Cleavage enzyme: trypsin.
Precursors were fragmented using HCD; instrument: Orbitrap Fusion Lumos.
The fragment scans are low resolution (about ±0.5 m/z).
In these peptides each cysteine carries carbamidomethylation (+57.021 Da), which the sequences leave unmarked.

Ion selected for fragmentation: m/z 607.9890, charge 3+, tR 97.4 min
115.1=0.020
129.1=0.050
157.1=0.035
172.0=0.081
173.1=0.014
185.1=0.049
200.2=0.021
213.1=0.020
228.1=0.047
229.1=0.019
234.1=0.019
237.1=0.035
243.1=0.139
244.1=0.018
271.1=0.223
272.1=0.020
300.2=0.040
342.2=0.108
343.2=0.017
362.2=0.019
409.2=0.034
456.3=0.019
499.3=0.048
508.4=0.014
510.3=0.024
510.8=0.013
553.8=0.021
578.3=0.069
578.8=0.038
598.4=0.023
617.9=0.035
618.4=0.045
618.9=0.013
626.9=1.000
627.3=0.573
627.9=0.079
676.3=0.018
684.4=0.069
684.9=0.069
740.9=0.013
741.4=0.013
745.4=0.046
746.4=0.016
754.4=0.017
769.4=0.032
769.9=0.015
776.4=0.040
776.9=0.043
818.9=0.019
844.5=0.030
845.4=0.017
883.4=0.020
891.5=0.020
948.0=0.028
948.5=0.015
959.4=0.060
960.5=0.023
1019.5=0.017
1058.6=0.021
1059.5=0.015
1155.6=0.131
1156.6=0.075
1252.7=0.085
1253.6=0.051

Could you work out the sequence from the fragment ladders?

The neutral mass is 1820.945 Da for the 3+ precursor at m/z 607.9890.

y ladder (C-terminus first), start = water + proton (19.018):
y? 499.3: +480.3 = a gap, not read here
y? 598.4: +99.1 = V
y? 745.4: +147.0 = F
y? 844.5: +99.1 = V
y? 959.4: +114.9 = D
y? 1058.6: +99.2 = V
y? 1155.6: +97.0 = P
y? 1252.7: +97.1 = P
Last y ion to whole peptide (MH+): 569.3 = a gap, not read here

The b series goes from the N-terminus, and its starting value is a proton (1.007):
b? 115.1: +114.1 = maybe N, or G + G
b? 172.0: +56.9 = G
b? 271.1: +99.1 = V
b? 342.2: +71.1 = A

Given the precursor mass, the b ion at 342.2 and the y ion at 1252.7 break bonds that are 228.1 apart: a gap (could be D + L/I, or E + V, or M + P, or N + N, in either order)

So far the sequence reads (114.1 Da)GVA(228.1 Da)PPVDVFV(480.3 Da), with masses in place of the unread parts.

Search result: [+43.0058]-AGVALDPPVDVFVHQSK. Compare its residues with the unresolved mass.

114.1 Da is [+43.0058]-A, whose residues add up to 114.043.
228.1 Da is LD, whose residues add up to 228.111.
480.3 Da is HQSK, whose residues add up to 480.244.
The whole peptide comes to 1820.942 Da, against 1820.945 measured.

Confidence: 0.90
Fragment matches: b1 = 115.1, y1-H2O = 129.1, b2 = 172.0, a3 = 243.1, b3 = 271.1, b4 = 342.2, y4 = 499.3, y10²⁺ = 578.3, y5 = 598.4, y11-H2O²⁺ = 617.9, y11²⁺ = 626.9, y12²⁺ = 684.4, y6 = 745.4, y14²⁺ = 776.9, y7 = 844.5, y8 = 959.4, y9 = 1058.6, y10 = 1155.6, y10 13C = 1156.6, y11 = 1252.7, y11 13C = 1253.6